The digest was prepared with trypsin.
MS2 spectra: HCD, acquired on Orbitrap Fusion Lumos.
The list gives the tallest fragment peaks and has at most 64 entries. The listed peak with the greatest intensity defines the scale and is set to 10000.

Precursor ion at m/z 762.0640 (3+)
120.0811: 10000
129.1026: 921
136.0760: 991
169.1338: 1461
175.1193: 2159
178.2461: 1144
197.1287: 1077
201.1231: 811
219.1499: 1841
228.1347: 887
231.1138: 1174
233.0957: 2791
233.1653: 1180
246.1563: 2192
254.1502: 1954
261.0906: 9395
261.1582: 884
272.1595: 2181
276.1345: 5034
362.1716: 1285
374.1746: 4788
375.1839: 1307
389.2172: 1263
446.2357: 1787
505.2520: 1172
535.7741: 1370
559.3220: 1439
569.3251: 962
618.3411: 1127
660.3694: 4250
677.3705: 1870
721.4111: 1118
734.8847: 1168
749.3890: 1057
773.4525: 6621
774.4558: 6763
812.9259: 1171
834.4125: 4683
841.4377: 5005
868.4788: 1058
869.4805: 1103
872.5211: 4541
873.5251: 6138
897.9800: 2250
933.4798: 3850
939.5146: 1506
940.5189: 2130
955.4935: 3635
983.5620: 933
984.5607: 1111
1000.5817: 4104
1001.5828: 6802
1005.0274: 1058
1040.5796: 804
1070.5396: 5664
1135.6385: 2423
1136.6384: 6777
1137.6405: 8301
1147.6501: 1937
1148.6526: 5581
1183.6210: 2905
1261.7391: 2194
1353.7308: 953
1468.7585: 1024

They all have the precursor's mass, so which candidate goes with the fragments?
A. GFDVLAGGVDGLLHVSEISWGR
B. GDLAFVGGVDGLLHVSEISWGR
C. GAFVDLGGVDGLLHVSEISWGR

Option C, GAFVDLGGVDGLLHVSEISWGR.

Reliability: 99%
Ions assigned:
175.1193	y1 +R
505.2520	y4 +SWG
618.3411	y5 +I
834.4125	y7 +SE
933.4798	y8 +V
1070.5396	y9 +H
535.7741	y9^2
1183.6210	y10 +L
1353.7308	y12 +GL
677.3705	y12^2
1468.7585	y13 +D
734.8847	y13^2
812.9259	y15^2 +GV
841.4377	y16^2 +G
897.9800	y17^2 +L
955.4935	y18^2 +D
1005.0274	y19^2 +V
276.1345	b3 +GAF
228.1347	internal LGG
362.1716	internal FVD
120.0811	imm. F